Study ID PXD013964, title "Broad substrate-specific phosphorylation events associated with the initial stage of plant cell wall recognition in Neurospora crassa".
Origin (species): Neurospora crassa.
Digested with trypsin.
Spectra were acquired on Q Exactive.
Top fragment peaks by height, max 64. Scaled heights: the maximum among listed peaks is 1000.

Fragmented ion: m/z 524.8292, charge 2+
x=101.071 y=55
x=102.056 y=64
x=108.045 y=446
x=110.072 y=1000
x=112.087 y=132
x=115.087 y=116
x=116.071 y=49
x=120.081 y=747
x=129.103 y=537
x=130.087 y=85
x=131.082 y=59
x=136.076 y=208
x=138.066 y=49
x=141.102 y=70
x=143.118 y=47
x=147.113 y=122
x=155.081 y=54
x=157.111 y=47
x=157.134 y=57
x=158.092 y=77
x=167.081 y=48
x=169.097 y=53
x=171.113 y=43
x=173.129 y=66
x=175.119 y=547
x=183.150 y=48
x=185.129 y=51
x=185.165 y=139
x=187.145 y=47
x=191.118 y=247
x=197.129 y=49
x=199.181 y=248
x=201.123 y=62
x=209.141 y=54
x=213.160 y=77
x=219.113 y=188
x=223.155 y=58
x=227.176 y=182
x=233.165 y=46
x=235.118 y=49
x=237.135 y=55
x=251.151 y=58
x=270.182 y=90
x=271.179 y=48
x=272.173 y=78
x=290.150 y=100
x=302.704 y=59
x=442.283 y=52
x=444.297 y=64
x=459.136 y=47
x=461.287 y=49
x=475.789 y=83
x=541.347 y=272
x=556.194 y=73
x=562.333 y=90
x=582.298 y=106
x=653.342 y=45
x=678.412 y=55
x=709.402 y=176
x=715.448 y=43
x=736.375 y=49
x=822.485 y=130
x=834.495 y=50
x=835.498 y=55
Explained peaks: 112.087 imm. R-NH3, 120.081 imm. F, 158.092 y1-NH3, 175.119 y1, 199.181 a2, 227.176 b2, 461.287 y4, 562.333 y5, 709.402 y6, 822.485 y7
Proposed sequence: ILIFTGTKR
Confidence: 99%
Mods: none; Intensity explained: 29%; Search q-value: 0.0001; Observed mass: 1047.644 Da; Order not fixed by the main ion series: G6-K8